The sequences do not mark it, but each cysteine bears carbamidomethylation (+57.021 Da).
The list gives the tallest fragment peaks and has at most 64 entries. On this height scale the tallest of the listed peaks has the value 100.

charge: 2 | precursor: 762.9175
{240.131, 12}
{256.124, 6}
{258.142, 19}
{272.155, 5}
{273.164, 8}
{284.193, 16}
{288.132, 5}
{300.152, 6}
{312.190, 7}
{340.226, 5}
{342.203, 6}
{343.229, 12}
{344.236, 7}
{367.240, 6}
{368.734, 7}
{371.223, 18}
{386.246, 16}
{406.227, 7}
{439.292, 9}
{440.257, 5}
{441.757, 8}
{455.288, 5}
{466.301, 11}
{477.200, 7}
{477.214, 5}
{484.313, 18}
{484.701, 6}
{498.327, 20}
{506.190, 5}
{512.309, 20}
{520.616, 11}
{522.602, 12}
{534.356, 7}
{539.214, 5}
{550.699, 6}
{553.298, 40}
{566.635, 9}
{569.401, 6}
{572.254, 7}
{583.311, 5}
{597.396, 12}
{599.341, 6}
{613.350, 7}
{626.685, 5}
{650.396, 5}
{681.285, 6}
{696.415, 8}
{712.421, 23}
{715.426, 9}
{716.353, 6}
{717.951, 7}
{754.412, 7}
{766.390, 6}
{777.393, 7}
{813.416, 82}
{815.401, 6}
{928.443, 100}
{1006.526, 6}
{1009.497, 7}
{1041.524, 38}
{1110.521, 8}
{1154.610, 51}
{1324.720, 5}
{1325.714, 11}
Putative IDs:
* VTGLLLDPYFSATK | 99%
Molecular formula: C72H113N15O21
Calculated monoisotopic mass: 1523.8235 Da
Precursor mass error: -2.0 ppm
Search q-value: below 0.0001
Protein match: Glycerol kinase (glpK, A0A0H3C917)
Position in protein: 126-139
Taxon: Caulobacter vibrioides
Peak assignments:
{240.131, 12} = b3-H2O
{256.124, 6} = none
{258.142, 19} = b3
{272.155, 5} = none
{273.164, 8} = none
{284.193, 16} = none
{288.132, 5} = none
{300.152, 6} = none
{312.190, 7} = none
{340.226, 5} = none
{342.203, 6} = int. LLD
{343.229, 12} = none
{344.236, 7} = none
{367.240, 6} = none
{368.734, 7} = none
{371.223, 18} = b4
{386.246, 16} = none
{406.227, 7} = y4
{439.292, 9} = none
{440.257, 5} = none
{441.757, 8} = none
{455.288, 5} = int. LLLD
{466.301, 11} = b5-H2O
{477.200, 7} = none
{477.214, 5} = none
{484.313, 18} = b5
{484.701, 6} = none
{498.327, 20} = none
{506.190, 5} = none
{512.309, 20} = none
{520.616, 11} = none
{522.602, 12} = none
{534.356, 7} = none
{539.214, 5} = none
{550.699, 6} = none
{553.298, 40} = y5
{566.635, 9} = none
{569.401, 6} = a6
{572.254, 7} = none
{583.311, 5} = none
{597.396, 12} = b6
{599.341, 6} = none
{613.350, 7} = none
{626.685, 5} = none
{650.396, 5} = none
{681.285, 6} = none
{696.415, 8} = none
{712.421, 23} = b7
{715.426, 9} = none
{716.353, 6} = y6
{717.951, 7} = none
{754.412, 7} = prec-NH3(2+)
{766.390, 6} = none
{777.393, 7} = none
{813.416, 82} = y7
{815.401, 6} = none
{928.443, 100} = y8
{1006.526, 6} = none
{1009.497, 7} = none
{1041.524, 38} = y9
{1110.521, 8} = none
{1154.610, 51} = y10
{1324.720, 5} = y12
{1325.714, 11} = none

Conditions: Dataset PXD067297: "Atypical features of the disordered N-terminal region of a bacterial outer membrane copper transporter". Material from Caulobacter vibrioides NA1000 was analysed. Protease for the digest: trypsin. Spectrometer: timsTOF Pro.